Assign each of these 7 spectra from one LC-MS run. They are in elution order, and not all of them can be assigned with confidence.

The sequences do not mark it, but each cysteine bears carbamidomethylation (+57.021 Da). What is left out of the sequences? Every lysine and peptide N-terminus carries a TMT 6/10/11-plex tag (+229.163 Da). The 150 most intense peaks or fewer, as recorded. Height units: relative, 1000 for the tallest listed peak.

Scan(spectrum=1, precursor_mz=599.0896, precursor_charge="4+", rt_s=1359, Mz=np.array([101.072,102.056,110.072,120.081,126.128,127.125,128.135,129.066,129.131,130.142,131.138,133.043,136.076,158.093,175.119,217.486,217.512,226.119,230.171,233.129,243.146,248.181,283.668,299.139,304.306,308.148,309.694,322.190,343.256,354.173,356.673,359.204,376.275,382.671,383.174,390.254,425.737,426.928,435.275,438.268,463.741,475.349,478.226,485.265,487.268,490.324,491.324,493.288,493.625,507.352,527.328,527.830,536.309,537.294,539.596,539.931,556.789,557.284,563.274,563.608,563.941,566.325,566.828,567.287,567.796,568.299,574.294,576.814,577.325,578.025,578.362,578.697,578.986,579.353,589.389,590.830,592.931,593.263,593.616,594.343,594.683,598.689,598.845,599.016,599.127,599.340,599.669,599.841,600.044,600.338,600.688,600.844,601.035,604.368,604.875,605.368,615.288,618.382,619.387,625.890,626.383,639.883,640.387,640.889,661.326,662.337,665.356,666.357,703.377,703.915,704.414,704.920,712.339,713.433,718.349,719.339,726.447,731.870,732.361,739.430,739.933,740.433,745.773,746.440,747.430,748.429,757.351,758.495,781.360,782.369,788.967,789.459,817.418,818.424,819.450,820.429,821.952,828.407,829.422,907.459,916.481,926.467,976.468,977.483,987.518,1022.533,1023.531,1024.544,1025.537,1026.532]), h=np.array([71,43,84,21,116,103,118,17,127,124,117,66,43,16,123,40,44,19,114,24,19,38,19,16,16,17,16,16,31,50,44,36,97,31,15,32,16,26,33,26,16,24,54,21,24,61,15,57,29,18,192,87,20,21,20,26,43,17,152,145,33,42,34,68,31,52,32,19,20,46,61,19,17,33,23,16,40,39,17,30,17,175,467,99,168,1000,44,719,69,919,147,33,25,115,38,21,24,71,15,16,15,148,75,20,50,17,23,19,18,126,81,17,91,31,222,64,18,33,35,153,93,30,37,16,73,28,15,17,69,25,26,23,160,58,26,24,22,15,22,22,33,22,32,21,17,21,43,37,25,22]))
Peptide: KGNPPTPGAQAVVGSSQPSR, 99%
Fragment assignments:
- y1, 175.12
- y3, 359.20
- y4, 487.27
- y5, 574.29
- y6, 661.33
- y7, 718.35
- y8, 817.42
- y9, 916.48
- y10, 987.52
- b3, 758.50
- b6 2+, 527.33
- b8 2+, 604.37
- b9 2+, 639.88
- b10 2+, 703.92
- b11 2+, 739.43
- b12 2+, 788.97
- y1-NH3, 158.09
- y10-H2O 2+, 485.27
- internal PGA, 226.12
- immonium Q, 101.07
- whole tag, 230.17
- reporter, 126.13
- reporter, 127.13
- reporter, 128.14
- reporter, 129.13
- reporter, 130.14
- reporter, 131.14
- b6 2+ isotope, 527.83
- b8 2+ isotope, 604.88
- b9 2+ isotope, 640.39
- b9 2+ 2nd isotope, 640.89
- b10 2+ isotope, 704.41
- b10 2+ 2nd isotope, 704.92
- b11 2+ isotope, 739.93
- b11 2+ 2nd isotope, 740.43
- y8 isotope, 818.42

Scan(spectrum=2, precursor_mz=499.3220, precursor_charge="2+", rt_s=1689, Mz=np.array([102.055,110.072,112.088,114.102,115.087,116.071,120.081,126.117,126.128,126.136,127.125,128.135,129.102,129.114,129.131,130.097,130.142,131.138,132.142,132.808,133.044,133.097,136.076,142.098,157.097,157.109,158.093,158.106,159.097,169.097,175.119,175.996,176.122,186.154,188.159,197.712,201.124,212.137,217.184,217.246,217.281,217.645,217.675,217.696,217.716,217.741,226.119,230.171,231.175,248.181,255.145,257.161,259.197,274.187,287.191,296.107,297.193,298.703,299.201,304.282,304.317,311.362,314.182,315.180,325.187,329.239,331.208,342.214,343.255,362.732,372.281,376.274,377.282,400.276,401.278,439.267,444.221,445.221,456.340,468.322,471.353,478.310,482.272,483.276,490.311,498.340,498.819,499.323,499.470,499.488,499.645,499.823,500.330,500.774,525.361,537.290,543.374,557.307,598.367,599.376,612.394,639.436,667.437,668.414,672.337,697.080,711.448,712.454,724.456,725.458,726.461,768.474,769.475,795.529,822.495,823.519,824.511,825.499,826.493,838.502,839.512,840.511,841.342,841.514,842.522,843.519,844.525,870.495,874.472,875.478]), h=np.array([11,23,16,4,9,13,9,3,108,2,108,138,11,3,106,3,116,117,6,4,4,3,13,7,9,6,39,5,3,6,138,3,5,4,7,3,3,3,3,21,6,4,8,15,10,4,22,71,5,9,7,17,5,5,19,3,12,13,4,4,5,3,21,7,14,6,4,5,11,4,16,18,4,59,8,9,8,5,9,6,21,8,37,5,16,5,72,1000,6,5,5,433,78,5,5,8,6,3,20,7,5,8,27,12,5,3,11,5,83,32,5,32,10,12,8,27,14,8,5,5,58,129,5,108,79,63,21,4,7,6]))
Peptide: GLVPAGVR, 45%
Fragment assignments:
- y1, 175.12
- y2, 274.19
- y3, 331.21
- y6, 598.37
- y7, 711.45
- b1, 287.19
- b2, 400.28
- b5, 667.44
- b6, 724.46
- b7, 823.52
- y1-H2O, 157.11
- y1-NH3, 158.09
- y2-NH3, 257.16
- y3-NH3, 314.18
- y5-NH3, 482.27
- a1, 259.20
- a2, 372.28
- a3, 471.35
- a5, 639.44
- a7, 795.53
- precursor-H2O 2+, 490.31
- precursor 2+, 499.32
- internal GV-CO, 129.10
- internal GV, 157.10
- internal PA, 169.10
- internal PAG, 226.12
- internal VPAG, 325.19
- immonium R-NH3, 112.09
- immonium R, 129.11
- whole tag, 230.17
- reporter, 126.12
- reporter, 126.13
- reporter, 126.14
- reporter, 127.13
- reporter, 128.14
- reporter, 129.13
- reporter, 130.14
- reporter, 131.14
- reporter isotope, 132.14
- y1-NH3 isotope, 159.10
- y1 isotope, 176.12
- whole tag isotope, 231.18
- b2 isotope, 401.28
- y5-NH3 isotope, 483.28
- y7 isotope, 712.45
- b6 isotope, 725.46
- b6 2nd isotope, 726.46

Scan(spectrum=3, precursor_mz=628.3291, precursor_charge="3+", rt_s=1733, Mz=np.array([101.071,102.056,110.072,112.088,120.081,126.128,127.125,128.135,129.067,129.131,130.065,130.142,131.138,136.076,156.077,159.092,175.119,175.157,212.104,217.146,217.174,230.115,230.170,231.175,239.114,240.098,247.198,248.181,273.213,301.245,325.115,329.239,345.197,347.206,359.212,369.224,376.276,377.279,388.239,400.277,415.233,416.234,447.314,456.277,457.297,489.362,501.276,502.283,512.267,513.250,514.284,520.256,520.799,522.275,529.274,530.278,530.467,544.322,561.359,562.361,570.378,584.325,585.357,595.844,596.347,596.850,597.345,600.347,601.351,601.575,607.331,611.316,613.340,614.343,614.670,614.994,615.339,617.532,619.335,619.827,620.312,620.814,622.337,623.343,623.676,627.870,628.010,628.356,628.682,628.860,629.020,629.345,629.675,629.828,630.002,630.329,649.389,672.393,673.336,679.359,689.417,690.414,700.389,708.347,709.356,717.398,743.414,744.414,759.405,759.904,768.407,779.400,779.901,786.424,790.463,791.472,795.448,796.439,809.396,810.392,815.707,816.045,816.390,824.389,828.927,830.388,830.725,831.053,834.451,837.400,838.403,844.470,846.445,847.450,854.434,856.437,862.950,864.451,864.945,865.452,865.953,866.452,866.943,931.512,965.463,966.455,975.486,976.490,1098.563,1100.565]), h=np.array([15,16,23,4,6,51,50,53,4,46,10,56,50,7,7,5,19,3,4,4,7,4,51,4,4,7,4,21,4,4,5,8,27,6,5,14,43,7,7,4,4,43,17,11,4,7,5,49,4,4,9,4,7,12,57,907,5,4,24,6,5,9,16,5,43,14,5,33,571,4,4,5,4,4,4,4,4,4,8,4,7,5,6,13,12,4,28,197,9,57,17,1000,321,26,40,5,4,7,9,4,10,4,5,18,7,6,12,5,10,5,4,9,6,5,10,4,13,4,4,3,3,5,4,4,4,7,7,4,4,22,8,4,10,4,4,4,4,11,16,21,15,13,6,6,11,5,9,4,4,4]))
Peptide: EYWEQQTQNAK, 90%
Fragment assignments:
- y1, 376.28
- y2, 447.31
- y3, 561.36
- y4, 689.42
- y5, 790.46
- b1, 359.21
- b2, 522.28
- b4, 837.40
- b5, 965.46
- y4-NH3, 672.39
- immonium Q, 101.07
- immonium E, 102.06
- immonium Y, 136.08
- immonium W, 159.09
- whole tag, 230.17
- reporter, 126.13
- reporter, 127.13
- reporter, 128.14
- reporter, 129.13
- reporter, 130.14
- reporter, 131.14
- whole tag isotope, 231.18
- y1 isotope, 377.28
- y3 isotope, 562.36
- y5 isotope, 791.47
- b4 isotope, 838.40

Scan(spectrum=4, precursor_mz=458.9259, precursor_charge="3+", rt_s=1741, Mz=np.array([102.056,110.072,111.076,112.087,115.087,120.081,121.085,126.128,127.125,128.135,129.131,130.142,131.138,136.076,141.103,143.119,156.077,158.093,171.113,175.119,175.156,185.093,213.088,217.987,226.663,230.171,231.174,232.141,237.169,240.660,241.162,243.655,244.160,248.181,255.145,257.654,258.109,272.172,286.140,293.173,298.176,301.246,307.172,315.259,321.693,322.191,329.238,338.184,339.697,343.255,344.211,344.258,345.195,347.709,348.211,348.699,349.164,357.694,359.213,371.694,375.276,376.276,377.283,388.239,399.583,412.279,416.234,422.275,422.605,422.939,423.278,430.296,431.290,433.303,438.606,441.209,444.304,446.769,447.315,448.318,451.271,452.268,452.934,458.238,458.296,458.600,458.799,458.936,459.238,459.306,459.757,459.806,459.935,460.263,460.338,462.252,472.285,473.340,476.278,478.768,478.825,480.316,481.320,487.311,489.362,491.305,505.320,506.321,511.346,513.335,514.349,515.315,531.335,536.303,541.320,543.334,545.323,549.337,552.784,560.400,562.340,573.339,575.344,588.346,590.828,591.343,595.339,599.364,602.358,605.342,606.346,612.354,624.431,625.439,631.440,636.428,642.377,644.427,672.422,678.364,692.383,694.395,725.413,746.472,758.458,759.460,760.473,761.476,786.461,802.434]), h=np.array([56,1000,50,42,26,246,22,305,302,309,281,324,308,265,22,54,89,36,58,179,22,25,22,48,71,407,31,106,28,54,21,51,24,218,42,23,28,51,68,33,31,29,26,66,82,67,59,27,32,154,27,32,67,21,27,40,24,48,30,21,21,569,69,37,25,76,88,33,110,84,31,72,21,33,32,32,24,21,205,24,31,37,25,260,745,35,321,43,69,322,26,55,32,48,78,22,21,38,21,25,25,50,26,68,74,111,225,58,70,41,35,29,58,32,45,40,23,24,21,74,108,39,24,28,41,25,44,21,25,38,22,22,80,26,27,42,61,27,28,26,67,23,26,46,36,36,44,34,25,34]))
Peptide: unknown

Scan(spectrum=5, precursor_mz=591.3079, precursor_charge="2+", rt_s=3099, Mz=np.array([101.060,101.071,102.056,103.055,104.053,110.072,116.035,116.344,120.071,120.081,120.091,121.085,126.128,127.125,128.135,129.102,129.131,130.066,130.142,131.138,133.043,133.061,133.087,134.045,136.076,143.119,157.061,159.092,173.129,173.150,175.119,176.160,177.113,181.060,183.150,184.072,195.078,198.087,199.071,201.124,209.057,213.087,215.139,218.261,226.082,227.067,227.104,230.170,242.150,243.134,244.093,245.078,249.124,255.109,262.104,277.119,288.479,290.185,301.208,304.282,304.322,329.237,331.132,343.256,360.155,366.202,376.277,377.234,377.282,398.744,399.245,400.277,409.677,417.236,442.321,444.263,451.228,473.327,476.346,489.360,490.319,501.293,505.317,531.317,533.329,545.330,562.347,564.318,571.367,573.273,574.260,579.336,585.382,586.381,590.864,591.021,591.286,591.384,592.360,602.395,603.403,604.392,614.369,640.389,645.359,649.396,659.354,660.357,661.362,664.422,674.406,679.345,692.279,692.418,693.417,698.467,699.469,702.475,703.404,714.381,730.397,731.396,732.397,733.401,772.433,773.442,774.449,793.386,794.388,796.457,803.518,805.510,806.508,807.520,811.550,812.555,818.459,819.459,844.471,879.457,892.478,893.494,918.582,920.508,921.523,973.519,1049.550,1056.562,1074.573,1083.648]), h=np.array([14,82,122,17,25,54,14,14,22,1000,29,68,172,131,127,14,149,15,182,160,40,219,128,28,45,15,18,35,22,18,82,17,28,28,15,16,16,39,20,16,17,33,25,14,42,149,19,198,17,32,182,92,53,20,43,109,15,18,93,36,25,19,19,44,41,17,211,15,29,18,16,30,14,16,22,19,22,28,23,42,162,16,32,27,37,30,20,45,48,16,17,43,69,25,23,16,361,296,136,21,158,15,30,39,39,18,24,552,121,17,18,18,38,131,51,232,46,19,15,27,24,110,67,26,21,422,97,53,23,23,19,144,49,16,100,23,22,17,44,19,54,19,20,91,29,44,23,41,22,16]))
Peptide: no confident match

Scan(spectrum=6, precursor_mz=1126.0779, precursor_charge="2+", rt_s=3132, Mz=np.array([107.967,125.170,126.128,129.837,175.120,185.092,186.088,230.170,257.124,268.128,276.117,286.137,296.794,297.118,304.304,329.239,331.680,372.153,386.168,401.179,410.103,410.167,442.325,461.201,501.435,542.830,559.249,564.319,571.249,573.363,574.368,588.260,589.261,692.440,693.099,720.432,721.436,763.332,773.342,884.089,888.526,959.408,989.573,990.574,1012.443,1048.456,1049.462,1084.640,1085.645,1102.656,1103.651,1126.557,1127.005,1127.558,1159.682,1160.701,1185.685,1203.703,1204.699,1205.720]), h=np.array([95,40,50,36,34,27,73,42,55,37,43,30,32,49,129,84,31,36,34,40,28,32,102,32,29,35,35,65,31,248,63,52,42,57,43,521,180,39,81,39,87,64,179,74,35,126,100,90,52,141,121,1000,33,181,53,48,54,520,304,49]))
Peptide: VLMFPATLTPSTSSQGQADA, 99%
Fragment assignments:
- y3, 276.12
- y5, 461.20
- y8, 763.33
- y11, 1048.46
- b1, 329.24
- b2, 442.33
- b3, 573.36
- b4, 720.43
- b6, 888.53
- b7, 989.57
- b8, 1102.66
- b9, 1203.70
- y4-H2O, 386.17
- y6-H2O, 571.25
- b8-H2O, 1084.64
- b9-H2O, 1185.69
- a4, 692.44
- internal PS, 185.09
- internal QG, 186.09
- internal GQA, 257.12
- internal GQAD, 372.15
- internal SQGQ, 401.18
- internal PSTSSQ, 588.26
- whole tag, 230.17
- reporter, 126.13
- b3 isotope, 574.37
- b4 isotope, 721.44
- b7 isotope, 990.57
- y11 isotope, 1049.46
- b8-H2O isotope, 1085.65
- b8 isotope, 1103.65
- b9 isotope, 1204.70

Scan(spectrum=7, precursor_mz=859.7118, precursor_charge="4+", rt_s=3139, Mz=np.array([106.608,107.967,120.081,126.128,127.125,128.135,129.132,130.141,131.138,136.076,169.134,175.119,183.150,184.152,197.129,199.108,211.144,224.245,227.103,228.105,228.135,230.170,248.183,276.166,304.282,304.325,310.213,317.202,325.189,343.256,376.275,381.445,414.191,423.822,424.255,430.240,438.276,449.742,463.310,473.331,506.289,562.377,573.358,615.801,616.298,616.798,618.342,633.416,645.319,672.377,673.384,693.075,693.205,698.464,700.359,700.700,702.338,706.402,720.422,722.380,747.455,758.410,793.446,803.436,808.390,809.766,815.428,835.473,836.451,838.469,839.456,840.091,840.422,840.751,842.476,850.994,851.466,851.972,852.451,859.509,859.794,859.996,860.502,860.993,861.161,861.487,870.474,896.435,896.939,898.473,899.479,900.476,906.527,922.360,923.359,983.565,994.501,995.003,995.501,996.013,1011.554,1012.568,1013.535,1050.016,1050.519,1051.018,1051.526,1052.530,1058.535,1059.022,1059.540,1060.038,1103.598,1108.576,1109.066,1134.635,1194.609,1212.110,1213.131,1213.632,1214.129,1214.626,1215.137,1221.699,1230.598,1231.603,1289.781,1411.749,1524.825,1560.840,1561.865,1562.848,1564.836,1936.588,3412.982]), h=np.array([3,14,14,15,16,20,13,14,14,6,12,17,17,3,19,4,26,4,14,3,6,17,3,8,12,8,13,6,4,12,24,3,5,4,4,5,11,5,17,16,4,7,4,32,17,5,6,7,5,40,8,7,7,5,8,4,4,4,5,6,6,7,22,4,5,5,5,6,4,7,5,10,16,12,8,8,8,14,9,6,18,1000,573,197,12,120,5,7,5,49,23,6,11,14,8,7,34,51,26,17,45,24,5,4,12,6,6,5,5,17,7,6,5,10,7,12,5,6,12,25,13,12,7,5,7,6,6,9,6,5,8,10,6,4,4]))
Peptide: LEAEPELPLVQPVFVTVDPERDDVAAMAR, 90%
Fragment assignments:
- y1, 175.12
- y6, 618.34
- y11, 1230.60
- y11 2+, 615.80
- y16 2+, 896.44
- y18 2+, 994.50
- y19 2+, 1058.54
- y22 2+, 1213.13
- b1, 343.26
- b4, 672.38
- b6, 898.47
- b7, 1011.55
- b9, 1221.70
- y19-NH3 2+, 1050.02
- a6, 870.47
- a7, 983.57
- internal PLV, 310.21
- internal VQP, 325.19
- internal VQPV, 424.26
- internal PLVQ, 438.28
- immonium F, 120.08
- whole tag, 230.17
- reporter, 126.13
- reporter, 127.13
- reporter, 128.14
- reporter, 129.13
- reporter, 130.14
- reporter, 131.14
- y11 2+ isotope, 616.30
- y11 2+ 2nd isotope, 616.80
- b4 isotope, 673.38
- y16 2+ isotope, 896.94
- b6 isotope, 899.48
- b6 2nd isotope, 900.48
- y18 2+ isotope, 995.00
- y18 2+ 2nd isotope, 995.50
- y22 2+ isotope, 1213.63
- y22 2+ 2nd isotope, 1214.13
- y22 2+ 3rd isotope, 1214.63
- y11 isotope, 1231.60

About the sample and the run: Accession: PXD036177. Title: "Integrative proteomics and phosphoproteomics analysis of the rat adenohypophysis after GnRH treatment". Origin (species): Rattus norvegicus. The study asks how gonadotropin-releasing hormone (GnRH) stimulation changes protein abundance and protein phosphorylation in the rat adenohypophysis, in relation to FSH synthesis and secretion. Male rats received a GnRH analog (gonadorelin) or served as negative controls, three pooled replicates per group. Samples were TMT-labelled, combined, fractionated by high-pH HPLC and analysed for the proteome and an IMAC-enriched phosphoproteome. The sample: material: adenohypophysis; multiplexed conditions: negative control and GnRH (gonadorelin) treated. Proteolysis was carried out with trypsin. The spectra come from Q Exactive HF, and fragmentation was by HCD.